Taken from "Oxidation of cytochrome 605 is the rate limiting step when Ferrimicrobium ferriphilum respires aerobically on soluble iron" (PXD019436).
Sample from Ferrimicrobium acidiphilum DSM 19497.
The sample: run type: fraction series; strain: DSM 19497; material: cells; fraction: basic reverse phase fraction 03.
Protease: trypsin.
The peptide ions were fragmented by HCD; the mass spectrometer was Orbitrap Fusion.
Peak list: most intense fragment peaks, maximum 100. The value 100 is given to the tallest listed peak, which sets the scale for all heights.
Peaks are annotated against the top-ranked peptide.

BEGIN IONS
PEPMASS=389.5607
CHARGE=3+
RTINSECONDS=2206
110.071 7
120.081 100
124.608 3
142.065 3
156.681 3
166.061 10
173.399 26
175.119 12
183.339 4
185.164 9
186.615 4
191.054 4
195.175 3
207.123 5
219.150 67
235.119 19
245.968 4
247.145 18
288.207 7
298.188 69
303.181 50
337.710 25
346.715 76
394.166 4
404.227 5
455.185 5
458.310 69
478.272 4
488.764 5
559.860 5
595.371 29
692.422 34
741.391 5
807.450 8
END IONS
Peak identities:
mz,ion
175.119,y1 +R
288.207,y2 +L
458.310,y4 +GL
595.371,y5 +H
298.188,y5++
692.422,y6 +P
346.715,y6++
807.450,y7 +D
404.227,y7++
247.145,b2 +FV
219.150,a2
207.123,internal-PH-CO
235.119,internal-PH
110.071,H immonium
120.081,F immonium
Interpretation: FVLDPHGLLR (prob. 99%)
Modifications: none
Calculated mass: 1165.6608 Da
Precursor error: -0.4 ppm
Share of listed intensity explained: 75%
Cleavages seen: 7 of 9
From protein: Glutathione-independent formaldehyde dehydrogenase (fdhA, A0A0D8FW21)
Protein positions: 395-404
Residues the ladder does not order: F1-V2, G7-L8